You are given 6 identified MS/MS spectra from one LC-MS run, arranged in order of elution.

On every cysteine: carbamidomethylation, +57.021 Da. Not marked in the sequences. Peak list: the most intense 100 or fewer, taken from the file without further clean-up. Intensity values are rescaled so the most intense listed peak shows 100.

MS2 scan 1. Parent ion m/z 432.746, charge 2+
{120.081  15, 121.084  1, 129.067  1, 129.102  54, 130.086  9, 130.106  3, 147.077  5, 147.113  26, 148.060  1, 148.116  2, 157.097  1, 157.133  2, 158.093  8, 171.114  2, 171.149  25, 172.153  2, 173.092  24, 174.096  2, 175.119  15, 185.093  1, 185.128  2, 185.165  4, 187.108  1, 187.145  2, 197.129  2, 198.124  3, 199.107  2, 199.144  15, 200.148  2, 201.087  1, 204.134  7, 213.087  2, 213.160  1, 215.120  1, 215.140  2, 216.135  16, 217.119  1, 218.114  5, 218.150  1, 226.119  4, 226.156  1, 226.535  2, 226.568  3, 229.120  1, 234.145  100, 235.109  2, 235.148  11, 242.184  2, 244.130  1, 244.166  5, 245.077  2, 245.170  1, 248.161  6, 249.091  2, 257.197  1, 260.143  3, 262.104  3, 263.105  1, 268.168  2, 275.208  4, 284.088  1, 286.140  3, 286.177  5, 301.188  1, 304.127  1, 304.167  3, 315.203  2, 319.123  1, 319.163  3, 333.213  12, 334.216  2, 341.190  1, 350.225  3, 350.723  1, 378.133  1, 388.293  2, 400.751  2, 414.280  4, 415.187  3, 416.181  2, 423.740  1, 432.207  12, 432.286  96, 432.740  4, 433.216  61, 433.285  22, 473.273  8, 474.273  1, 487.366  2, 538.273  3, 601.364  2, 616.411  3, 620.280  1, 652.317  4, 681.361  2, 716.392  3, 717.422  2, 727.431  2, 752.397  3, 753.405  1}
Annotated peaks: 147.113 y1 | 275.208 y2 | 388.293 y3 | 487.366 y4 | 249.091 b2 | 378.133 b3 | 129.102 y1-H2O | 130.086 y1-NH3 | 257.197 y2-H2O | 350.225 y6-H2O++ | 185.093 b2-CH4SO | 400.751 precursor-CH4SO++ | 423.740 precursor-H2O++ | 130.106 y1-H2O iso1 | 148.116 y1 iso1
Candidate peptides:
#1 M[Oxidation]TEVIKK [fairly confident, 90%]
Modifications: oxidation on M1
Monoisotopic mass: 863.4786 Da
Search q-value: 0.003
From protein: CRISPR type III-B/RAMP module-associated protein Cmr5 (Ferpe_1533, H9UDK8)
Position in protein: 1-7
Organism: Fervidobacterium pennivorans
Stretches of unproven order: M1-T2

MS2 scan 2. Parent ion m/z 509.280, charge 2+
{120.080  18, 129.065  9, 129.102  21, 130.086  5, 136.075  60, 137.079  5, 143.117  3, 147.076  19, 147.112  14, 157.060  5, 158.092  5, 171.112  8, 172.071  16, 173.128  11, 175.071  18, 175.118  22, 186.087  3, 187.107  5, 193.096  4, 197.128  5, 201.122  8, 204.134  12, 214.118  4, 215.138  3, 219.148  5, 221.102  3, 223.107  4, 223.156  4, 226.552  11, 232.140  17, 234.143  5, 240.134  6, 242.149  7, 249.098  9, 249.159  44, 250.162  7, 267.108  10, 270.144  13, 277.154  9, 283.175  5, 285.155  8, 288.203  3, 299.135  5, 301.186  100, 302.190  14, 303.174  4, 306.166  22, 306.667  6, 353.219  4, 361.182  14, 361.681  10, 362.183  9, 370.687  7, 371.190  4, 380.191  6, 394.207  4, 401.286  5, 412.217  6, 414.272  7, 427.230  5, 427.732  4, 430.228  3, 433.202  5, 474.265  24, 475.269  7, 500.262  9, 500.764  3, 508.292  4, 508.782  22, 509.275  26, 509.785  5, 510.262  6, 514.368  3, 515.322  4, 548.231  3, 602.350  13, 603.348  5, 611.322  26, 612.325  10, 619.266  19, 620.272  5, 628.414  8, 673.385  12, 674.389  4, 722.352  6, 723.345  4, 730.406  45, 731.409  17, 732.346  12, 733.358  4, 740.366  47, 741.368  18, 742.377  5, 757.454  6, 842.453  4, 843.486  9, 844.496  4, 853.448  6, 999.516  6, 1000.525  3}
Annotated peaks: 147.112 y1 | 204.134 y2 | 301.186 y3 | 414.272 y4 | 515.322 y5 | 602.350 y6 | 673.385 y7 | 730.406 y8 | 843.486 y9 | 175.071 b2 | 129.102 y1-H2O | 130.086 y1-NH3 | 187.107 y2-NH3 | 283.175 y3-H2O | 249.159 y5-H2O++ | 157.060 b2-H2O | 270.144 b3-H2O | 147.076 a2 | 242.149 int LGA | 302.190 y3 iso1 | 603.348 y6 iso1 | 674.389 y7 iso1 | 731.409 y8 iso1 | 844.496 y9 iso1
Candidate peptides:
#1 SSLGASTLPGK [confident, 99%]
Modifications: none
Monoisotopic mass: 1016.5502 Da
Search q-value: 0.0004
From protein: DNA gyrase subunit B (gyrB, H9UCD7)
Position in protein: 401-411
Organism: Fervidobacterium pennivorans
Stretches of unproven order: none

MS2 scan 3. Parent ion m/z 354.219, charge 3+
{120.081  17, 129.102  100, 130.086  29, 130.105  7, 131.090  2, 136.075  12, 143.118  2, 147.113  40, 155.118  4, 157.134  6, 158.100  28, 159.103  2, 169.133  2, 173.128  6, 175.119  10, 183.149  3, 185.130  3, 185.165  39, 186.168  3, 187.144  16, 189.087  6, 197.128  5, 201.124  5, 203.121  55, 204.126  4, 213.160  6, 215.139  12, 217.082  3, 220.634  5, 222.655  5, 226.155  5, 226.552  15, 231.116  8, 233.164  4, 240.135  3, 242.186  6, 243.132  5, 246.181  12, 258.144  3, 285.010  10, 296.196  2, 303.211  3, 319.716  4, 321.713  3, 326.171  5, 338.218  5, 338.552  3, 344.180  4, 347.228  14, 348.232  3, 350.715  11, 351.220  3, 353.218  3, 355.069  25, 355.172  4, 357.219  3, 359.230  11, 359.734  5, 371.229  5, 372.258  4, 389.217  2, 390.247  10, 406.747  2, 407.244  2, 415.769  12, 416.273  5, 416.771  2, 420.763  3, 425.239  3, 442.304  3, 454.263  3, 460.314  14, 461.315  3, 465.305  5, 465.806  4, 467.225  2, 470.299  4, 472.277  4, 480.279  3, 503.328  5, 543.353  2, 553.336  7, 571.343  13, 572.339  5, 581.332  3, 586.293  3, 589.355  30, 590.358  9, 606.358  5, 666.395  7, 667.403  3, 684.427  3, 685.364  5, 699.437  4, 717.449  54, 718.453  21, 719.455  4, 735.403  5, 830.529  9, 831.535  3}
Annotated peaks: 147.113 y1 | 246.181 y2 | 347.228 y3 | 460.314 y4 | 589.355 y5 | 717.449 y6 | 359.230 y6++ | 830.529 y7 | 415.769 y7++ | 465.305 y8++ | 231.116 b2 | 129.102 y1-H2O | 130.086 y1-NH3 | 442.304 y4-H2O | 571.343 y5-H2O | 699.437 y6-H2O | 350.715 y6-NH3++ | 203.121 a2 | 326.171 int ELT-H2O | 344.180 int ELT | 353.218 int IKE-H2O | 371.229 int IKE | 470.299 int VIKE | 472.277 int KELT | 130.105 y1-H2O iso1 | 131.090 y1-NH3 iso1 | 204.126 a2 iso1 | 348.232 y3 iso1 | 351.220 y6-NH3++ iso1 | 359.734 y6++ iso1 | 416.273 y7++ iso1 | 416.771 y7++ iso2 | 461.315 y4 iso1 | 465.806 y8++ iso1 | 590.358 y5 iso1 | 718.453 y6 iso1 | 719.455 y6 iso2 | 831.535 y7 iso1
Candidate peptides:
#1 MVIKELTVK [confident, 99%]
Modifications: none
Monoisotopic mass: 1059.6362 Da
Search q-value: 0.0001
From protein: DNA replication and repair protein RecF (recF, H9UDK5)
Position in protein: 6-14
Organism: Fervidobacterium pennivorans
Stretches of unproven order: none

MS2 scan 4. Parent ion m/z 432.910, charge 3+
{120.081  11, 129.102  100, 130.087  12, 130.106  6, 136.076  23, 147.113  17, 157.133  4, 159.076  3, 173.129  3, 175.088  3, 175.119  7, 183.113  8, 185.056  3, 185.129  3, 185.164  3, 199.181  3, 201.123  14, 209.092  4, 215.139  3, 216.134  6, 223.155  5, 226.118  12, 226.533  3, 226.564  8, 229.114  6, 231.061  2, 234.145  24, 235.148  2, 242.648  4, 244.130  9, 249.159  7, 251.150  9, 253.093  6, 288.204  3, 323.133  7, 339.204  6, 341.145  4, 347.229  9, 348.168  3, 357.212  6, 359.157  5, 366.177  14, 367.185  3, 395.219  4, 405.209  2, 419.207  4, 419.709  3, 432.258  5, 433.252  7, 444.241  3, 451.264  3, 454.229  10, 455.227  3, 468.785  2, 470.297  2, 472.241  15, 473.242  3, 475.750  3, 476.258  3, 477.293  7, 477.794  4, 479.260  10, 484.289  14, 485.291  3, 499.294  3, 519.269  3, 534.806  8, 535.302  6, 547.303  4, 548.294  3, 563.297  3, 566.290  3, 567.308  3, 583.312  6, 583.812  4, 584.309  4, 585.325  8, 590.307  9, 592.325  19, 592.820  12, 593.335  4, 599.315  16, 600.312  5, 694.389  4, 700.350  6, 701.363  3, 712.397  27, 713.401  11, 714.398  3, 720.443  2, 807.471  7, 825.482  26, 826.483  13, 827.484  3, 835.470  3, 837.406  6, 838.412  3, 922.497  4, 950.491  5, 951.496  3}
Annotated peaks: 147.113 y1 | 234.145 y2 | 347.229 y3 | 484.289 y4 | 242.648 y4++ | 599.315 y5 | 712.397 y6 | 825.482 y7 | 477.293 y8++ | 534.806 y9++ | 592.325 y10++ | 472.241 b4 | 585.325 b5 | 950.491 b8 | 475.750 b8++ | 129.102 y1-H2O | 130.087 y1-NH3 | 216.134 y2-H2O | 694.389 y6-H2O | 807.471 y7-H2O | 583.312 y10-H2O++ | 454.229 b4-H2O | 567.308 b5-H2O | 201.123 a2 | 922.497 a8 | 223.155 int HL-CO | 231.061 int DD | 244.130 int DK | 251.150 int HL | 253.093 int DH | 357.212 int DKL | 359.157 int DDK | 366.177 int IDH | 470.297 int DKLI | 479.260 int LIDH | 130.106 y1-H2O iso1 | 235.148 y2 iso1 | 473.242 b4 iso1 | 477.794 y8++ iso1 | 485.291 y4 iso1 | 583.812 y10-H2O++ iso1 | 584.309 y10-H2O++ iso2 | 600.312 y5 iso1 | 713.401 y6 iso1 | 714.398 y6 iso2 | 826.483 y7 iso1 | 827.484 y7 iso2 | 951.496 b8 iso1
Candidate peptides:
#1 IDDKLIDHLSK [confident, 99%]
Modifications: none
Monoisotopic mass: 1295.7085 Da
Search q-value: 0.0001
From protein: Aspartyl/glutamyl-tRNA(Asn/Gln) amidotransferase subunit C (gatC, H9U9M9)
Position in protein: 4-14
Organism: Fervidobacterium pennivorans
Stretches of unproven order: none

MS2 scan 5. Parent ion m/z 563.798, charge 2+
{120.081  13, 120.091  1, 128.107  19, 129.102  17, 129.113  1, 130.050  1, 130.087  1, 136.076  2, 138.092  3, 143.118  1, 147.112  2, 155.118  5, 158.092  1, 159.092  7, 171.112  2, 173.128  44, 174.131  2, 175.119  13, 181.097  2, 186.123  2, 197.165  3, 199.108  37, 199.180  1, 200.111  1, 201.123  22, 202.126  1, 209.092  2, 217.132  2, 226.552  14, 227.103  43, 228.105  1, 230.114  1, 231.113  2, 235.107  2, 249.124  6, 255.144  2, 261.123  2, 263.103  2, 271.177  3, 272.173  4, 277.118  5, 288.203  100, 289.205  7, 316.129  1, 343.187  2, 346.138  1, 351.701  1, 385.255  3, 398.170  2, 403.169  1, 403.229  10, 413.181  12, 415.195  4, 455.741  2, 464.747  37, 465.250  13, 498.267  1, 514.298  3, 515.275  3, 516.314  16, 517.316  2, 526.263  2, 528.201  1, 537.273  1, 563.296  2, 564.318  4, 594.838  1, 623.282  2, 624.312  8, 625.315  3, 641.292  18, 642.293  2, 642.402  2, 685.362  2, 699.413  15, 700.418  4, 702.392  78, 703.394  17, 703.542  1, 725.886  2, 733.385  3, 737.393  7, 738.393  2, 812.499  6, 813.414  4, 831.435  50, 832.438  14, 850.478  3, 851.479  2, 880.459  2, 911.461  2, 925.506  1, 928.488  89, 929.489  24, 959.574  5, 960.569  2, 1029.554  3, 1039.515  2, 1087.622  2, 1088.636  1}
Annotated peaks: 175.119 y1 | 537.273 y4 | 624.312 y5 | 737.393 y6 | 850.478 y7 | 277.118 b2 | 158.092 y1-NH3 | 249.124 a2 | 120.081 immonium F | 129.113 immonium R | 625.315 y5 iso1 | 738.393 y6 iso1 | 851.479 y7 iso1
Candidate peptides:
#1 EFLLSTNFR [fairly confident, 90%]
Modifications: none
Monoisotopic mass: 1125.5819 Da
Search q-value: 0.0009
From protein: protein acetyllysine N-acetyltransferase (Ferpe_0493, H9UAT8)
Position in protein: 144-152
Organism: Fervidobacterium pennivorans
Stretches of unproven order: E1-F2, T6-F8

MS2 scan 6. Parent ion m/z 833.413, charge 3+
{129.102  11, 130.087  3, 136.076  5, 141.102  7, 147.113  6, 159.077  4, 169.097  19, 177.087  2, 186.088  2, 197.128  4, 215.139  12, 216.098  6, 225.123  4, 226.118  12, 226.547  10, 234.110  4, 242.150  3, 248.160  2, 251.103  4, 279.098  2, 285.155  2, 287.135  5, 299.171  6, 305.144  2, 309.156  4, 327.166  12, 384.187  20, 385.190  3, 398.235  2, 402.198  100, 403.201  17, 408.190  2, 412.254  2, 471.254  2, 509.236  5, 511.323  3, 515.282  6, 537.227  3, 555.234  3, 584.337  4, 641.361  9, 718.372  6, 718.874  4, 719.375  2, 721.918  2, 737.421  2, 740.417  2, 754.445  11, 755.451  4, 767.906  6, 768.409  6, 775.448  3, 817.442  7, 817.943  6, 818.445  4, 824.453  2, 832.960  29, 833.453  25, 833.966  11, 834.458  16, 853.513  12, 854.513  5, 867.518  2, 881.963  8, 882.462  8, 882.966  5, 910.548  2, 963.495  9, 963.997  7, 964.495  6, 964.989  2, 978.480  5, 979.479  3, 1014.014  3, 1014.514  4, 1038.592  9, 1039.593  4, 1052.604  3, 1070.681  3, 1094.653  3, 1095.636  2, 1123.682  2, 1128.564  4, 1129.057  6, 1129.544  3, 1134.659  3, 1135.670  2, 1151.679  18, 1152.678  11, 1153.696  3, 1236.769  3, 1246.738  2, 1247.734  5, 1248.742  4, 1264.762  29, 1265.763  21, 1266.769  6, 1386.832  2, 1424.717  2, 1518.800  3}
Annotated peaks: 147.113 y1 | 248.160 y2 | 408.190 y3 | 509.236 y4 | 978.480 y8 | 718.372 y12++ | 767.906 y13++ | 817.442 y14++ | 881.963 y15++ | 963.495 y16++ | 1014.014 y17++ | 1128.564 y19++ | 129.102 y1-H2O | 130.087 y1-NH3 | 225.123 b2-H2O | 555.234 b5-H2O | 215.139 a2 | 136.076 immonium Y | 718.874 y12++ iso1 | 719.375 y12++ iso2 | 768.409 y13++ iso1 | 817.943 y14++ iso1 | 818.445 y14++ iso2 | 882.462 y15++ iso1 | 882.966 y15++ iso2 | 963.997 y16++ iso1 | 964.495 y16++ iso2 | 964.989 y16++ iso3 | 979.479 y8 iso1 | 1014.514 y17++ iso1 | 1129.057 y19++ iso1
Candidate peptides:
#1 ELDNTYEVVSTRIPCLVTCTK [confident, 99%]
Modifications: only the fixed ones
Monoisotopic mass: 2497.2193 Da
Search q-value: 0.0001
From protein: Electron transfer flavoprotein, beta subunit (Ferpe_1161, H9UCL7)
Position in protein: 160-180
Organism: Fervidobacterium pennivorans
Stretches of unproven order: E1-L2, D3-N4, S10-I13, P14-V17

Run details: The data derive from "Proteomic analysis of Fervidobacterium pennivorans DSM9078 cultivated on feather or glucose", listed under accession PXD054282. Taxonomy: Fervidobacterium pennivorans DSM 9078. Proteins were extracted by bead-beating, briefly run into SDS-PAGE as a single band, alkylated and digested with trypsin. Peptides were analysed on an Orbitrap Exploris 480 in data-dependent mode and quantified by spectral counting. Conditions of this sample: strain: DSM 9078; genome: CP003260. Protease: trypsin. Spectra were acquired on Orbitrap Exploris 480.